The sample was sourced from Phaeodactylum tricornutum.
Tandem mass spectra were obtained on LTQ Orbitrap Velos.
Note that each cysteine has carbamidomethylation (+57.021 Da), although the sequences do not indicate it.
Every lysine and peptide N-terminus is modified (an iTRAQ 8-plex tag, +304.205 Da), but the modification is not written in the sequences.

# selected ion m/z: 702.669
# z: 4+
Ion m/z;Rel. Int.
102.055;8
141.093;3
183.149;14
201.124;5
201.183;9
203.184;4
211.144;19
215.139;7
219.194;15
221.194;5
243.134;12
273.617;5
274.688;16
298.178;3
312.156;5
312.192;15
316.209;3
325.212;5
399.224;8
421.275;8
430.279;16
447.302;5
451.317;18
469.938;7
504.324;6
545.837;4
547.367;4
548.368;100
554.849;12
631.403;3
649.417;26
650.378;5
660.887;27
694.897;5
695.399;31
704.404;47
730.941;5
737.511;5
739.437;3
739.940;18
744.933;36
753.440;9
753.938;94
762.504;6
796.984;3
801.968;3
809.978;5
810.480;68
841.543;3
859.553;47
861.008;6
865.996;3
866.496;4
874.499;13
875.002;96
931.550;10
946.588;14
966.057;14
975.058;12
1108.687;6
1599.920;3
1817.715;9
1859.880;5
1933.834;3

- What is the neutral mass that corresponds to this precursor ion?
  2806.647 Da [(m/z − 1.00728) × 4].

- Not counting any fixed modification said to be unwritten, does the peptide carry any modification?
  No modification to report.

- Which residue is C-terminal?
  Residue: lysine (K).

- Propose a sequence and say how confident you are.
  1. KGVNTPDSVLEISPLTPK (0.99)

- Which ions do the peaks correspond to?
  102.055 imm. E | 183.149 int(PL-CO) | 201.124 int(IS) | 211.144 int(PL) | 215.139 int(LT) | 243.134 int(LE) | 274.688 y2^2 | 298.178 int(ISP) | 312.192 int(PLT) | 316.209 y3-H2O^2 | 325.212 y3^2 | 399.224 int(SPLT) | 421.275 y5-H2O^2 | 430.279 y5^2 | 447.302 b3^2 | 451.317 y1 | 504.324 b4^2 | 548.368 y2 | 554.849 b5^2 | 631.403 y3-H2O | 649.417 y3 | 660.887 b7^2 | 695.399 b8-H2O^2 | 704.404 b8^2 | 737.511 b1 | 744.933 b9-H2O^2 | 753.938 b9^2 | 762.504 y4 | 801.968 y12^2 | 810.480 b10^2 | 841.543 y5-H2O | 859.553 y5 | 865.996 b11-H2O^2 | 866.496 b11-NH3^2 | 875.002 b11^2 | 931.550 b12^2 | 946.588 y6 | 966.057 b13-H2O^2 | 975.058 b13^2 | 1108.687 b5

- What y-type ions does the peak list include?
  y1, y2, y3, y4, y5, y6 and y12.

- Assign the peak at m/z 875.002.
  m/z: 875.002 | Ion: b11^2 | Description: the first 11 residues (KGVNTPDSVLE), charge 2+

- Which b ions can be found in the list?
  b1, b3, b4, b5, b7, b8, b9, b10, b11, b12 and b13.